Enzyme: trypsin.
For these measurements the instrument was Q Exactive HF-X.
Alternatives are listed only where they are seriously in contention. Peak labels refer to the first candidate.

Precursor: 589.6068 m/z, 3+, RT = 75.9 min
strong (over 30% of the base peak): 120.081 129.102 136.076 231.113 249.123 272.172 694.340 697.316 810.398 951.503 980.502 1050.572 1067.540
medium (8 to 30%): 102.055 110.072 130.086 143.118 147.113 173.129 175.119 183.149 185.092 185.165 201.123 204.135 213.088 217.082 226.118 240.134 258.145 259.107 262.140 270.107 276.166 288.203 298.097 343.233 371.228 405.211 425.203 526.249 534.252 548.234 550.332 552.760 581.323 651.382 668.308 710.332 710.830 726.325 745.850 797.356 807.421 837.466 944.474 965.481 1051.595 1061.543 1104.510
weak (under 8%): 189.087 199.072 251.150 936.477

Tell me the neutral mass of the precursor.
Neutral mass = 3 × (m/z − 1.00728) = 1765.799 Da.

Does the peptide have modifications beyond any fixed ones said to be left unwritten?
Yes, it carries carbamidomethylation on C7.

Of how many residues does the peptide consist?
The peptide has 15 residues.

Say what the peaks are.
147.113 -> y1+ +K | 262.140 -> y2+ +D | 425.203 -> y3+ +Y | 526.249 -> y4+ +T | 694.340 -> y6+ +PA | 807.421 -> y7+ +L | 944.474 -> y8+ +H | 1104.510 -> y9+ +C[Carbamidomethyl] | 552.760 -> y9++ | 710.332 -> y12++ +SEV | 745.850 -> y13++ +A | 129.102 -> y1-H2O+ | 130.086 -> y1-NH3+ | 259.107 -> b2-H2O+ | 102.055 -> a1+ | 249.123 -> a2+ | 548.234 -> int. PATYD | 110.072 -> immonium H | 120.081 -> immonium F | 136.076 -> immonium Y | 710.830 -> y12++ iso1

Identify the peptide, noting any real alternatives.
* EFASEVC[Carbamidomethyl]HLPATYDK 99%
Likely co-fragmented peptide: KVNWTVLYR (2+, m/z 589.84): 175.119 -> y1+ | 550.332 -> y4+ | 651.382 -> y5+ | 837.466 -> y6+ | 951.503 -> y7+ | 1050.572 -> y8+